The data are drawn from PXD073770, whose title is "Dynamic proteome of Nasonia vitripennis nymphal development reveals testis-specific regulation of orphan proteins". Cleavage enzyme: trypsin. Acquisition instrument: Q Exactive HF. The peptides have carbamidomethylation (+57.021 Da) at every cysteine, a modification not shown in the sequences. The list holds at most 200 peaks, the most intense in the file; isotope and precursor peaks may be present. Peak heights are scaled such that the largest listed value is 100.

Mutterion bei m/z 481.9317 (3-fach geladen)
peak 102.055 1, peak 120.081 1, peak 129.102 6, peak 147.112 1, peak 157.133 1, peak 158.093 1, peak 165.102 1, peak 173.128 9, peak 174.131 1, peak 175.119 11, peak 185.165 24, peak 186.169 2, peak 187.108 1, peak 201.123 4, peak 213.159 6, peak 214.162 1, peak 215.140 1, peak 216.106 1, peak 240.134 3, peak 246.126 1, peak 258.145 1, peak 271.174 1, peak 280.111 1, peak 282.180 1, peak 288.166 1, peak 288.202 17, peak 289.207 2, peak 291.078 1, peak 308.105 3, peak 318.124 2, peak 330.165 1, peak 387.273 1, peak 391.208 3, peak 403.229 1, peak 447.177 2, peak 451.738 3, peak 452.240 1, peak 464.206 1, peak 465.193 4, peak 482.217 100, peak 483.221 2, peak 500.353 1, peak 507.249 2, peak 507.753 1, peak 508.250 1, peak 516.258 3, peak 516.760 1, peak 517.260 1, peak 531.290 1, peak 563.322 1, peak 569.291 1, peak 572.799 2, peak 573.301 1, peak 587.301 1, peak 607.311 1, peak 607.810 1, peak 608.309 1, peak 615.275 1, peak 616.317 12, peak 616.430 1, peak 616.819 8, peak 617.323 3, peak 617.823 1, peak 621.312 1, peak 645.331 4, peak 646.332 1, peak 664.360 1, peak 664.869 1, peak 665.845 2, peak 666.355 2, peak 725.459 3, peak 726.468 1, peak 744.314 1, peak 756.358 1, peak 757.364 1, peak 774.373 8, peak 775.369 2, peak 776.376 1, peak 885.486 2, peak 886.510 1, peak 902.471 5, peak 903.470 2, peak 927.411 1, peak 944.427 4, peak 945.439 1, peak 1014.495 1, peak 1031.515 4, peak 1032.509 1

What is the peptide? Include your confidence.
LVSLEKENQDLR, probability 99%

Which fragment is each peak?
175.119 (y1), 288.202 (y2), 403.229 (y3), 531.290 (y4), 645.331 (y5), 774.373 (y6), 902.471 (y7), 451.738 (y7(2+)), 1031.515 (y8), 516.258 (y8(2+)), 572.799 (y9(2+)), 616.317 (y10(2+)), 665.845 (y11(2+)), 213.159 (b2), 158.093 (y1-NH3), 271.174 (y2-NH3), 756.358 (y6-H2O), 507.249 (y8-H2O(2+)), 607.311 (y10-H2O(2+)), 607.810 (y10-NH3(2+)), 282.180 (b3-H2O), 185.165 (a2), 173.128 (SL-CO internal), 187.108 (VS internal), 201.123 (SL internal), 240.134 (EK-H2O internal), 258.145 (EK internal), 330.165 (SLE internal), 102.055 (E immonium), 174.131 (SL-CO internal 13C), 186.169 (a2 13C), 214.162 (b2 13C), 289.207 (y2 13C), 452.240 (y7(2+) 13C), 507.753 (y8-H2O(2+) 13C), 508.250 (y8-H2O(2+) 13C2), 516.760 (y8(2+) 13C), 517.260 (y8(2+) 13C2), 573.301 (y9(2+) 13C), 608.309 (y10-NH3(2+) 13C), 616.819 (y10(2+) 13C), 617.323 (y10(2+) 13C2), 617.823 (y10(2+) 13C3), 646.332 (y5 13C), 775.369 (y6 13C), 776.376 (y6 13C2), 903.470 (y7 13C)

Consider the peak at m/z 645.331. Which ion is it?
The signal at m/z 645.331 is annotated y5: the last 5 residues (NQDLR), charge 1+.

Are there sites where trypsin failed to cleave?
n = 1; after K6.

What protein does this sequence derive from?
Elongation factor 1-delta (100117276, A0A7M7LIX1), residues 234 to 245.